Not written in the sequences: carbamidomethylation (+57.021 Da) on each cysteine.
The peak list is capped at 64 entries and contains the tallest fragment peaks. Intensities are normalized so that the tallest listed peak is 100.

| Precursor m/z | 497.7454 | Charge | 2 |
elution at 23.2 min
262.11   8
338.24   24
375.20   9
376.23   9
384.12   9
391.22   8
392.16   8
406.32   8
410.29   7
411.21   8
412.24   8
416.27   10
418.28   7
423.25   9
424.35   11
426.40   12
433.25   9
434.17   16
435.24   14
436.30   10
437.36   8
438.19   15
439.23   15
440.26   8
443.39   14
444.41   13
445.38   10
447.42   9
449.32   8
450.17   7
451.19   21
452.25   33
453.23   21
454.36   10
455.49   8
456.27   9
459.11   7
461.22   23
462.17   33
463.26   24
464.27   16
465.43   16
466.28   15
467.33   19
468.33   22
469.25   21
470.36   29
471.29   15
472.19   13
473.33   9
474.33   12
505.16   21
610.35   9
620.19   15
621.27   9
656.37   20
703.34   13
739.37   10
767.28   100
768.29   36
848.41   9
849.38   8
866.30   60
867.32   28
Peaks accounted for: 262.11 is y2, 375.20 is b3, 505.16 is y4, 620.19 is y5, 767.28 is y6, 768.29 is y6 M+1, 848.41 is b7, 866.30 is y7, 867.32 is y7 M+1
Best candidate: KVFDENDK, firm, 99%
Molecular formula: C43H67N11O16
Theoretical neutral mass: 993.4767 Da
Share of listed intensity explained: 28%
Backbone bonds with an ion: 6 of 7
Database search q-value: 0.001
Protein: 60S ribosomal protein L14 (TCDM_13818, V5D9P7)
Taxon: Trypanosoma cruzi
Observed mass: 993.476 Da

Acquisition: This sample is of Trypanosoma cruzi Dm28c origin. Affinity-purified proteins were run into 4–12% NuPAGE gel, silver-stained, excised and digested in-gel with trypsin; peptides were analysed by nano LC-MS/MS on C18 with an Orbitrap (data-dependent CID). Recorded for this sample: strain: Dm28c; genotype: wild type. The protease here was trypsin. The instrument was LTQ Orbitrap XL ETD. Fragment masses are of low resolution, good to about 0.5 m/z.